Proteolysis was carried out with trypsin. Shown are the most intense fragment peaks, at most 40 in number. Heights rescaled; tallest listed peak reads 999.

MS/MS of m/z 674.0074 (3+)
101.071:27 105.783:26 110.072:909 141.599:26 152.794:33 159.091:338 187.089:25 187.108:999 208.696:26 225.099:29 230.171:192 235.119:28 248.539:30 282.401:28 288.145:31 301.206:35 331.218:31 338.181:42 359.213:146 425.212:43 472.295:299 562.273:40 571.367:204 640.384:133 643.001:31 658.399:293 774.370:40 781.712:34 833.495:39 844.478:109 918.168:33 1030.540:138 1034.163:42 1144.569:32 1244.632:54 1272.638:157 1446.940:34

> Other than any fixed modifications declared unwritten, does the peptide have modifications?
Yes, specifically a TMT 6/10/11-plex tag on the N-terminus.

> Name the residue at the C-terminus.
Alanine, A.

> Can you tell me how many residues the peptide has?
17 residues.

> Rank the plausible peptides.
[TMT6plex]-ELVSWADGGQHSSIHPA
Conf.: very strong

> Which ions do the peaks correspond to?
101.071 -> imm. Q; 110.072 -> imm. H; 159.091 -> imm. W; 187.108 -> y(2); 225.099 -> int(HS); 230.171 -> cleaved tag; 235.119 -> int(HP); 331.218 -> a(1); 338.181 -> int(SIH); 359.213 -> b(1); 425.212 -> int(HSSI); 472.295 -> b(2); 571.367 -> b(3); 640.384 -> b(4)-H2O; 658.399 -> b(4); 844.478 -> b(5); 1030.540 -> b(7); 1144.569 -> b(9); 1272.638 -> b(10)

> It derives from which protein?
Nucleoside diphosphate kinase, mitochondrial (NME4, O00746), residues 171 to 187.

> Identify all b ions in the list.
b1, b2, b3, b4, b5, b7, b9 and b10.

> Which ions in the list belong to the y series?
y2.